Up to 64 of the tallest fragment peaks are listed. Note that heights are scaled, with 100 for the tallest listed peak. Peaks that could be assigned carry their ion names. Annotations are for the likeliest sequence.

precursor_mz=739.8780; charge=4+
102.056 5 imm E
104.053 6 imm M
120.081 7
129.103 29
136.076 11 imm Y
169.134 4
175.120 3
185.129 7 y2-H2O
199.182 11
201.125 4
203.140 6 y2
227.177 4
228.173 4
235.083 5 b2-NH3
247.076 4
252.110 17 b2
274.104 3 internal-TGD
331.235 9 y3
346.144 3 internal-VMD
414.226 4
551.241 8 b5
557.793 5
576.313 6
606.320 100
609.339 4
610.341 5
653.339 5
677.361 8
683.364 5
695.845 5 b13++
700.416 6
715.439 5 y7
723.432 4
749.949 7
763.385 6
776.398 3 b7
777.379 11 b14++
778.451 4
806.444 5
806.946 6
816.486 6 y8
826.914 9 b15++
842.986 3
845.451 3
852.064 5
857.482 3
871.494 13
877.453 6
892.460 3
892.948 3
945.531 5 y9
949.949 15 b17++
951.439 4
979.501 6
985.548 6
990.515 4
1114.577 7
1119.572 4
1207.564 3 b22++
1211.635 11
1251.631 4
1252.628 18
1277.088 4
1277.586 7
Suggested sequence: NHPAMPKDITIDGYVMDIETGDLVKIA, probability 99%
Cleavages seen: 13 of 26 | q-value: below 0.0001 | Protein match: Carbonic anhydrase (MMP1299, Q6LXQ0) | Organism: Methanococcus maripaludis | Neutral mass: 2955.483 Da | Order taken from the database: N1-H2, P3-M5, P6-K7, D8-G13, M16-D17, G21-D22, L23-V24, I26-A27

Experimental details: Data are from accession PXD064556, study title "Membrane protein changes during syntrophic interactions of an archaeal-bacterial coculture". The study's record names Nitratidesulfovibrio vulgaris str. Hildenborough and Methanococcus maripaludis S2. Sample details: material: whole cells; medium: CCMA medium, anaerobic, 37 °C; time: stationary phase. The enzyme used for digestion was trypsin. Setup: Orbitrap Exploris 480, HCD.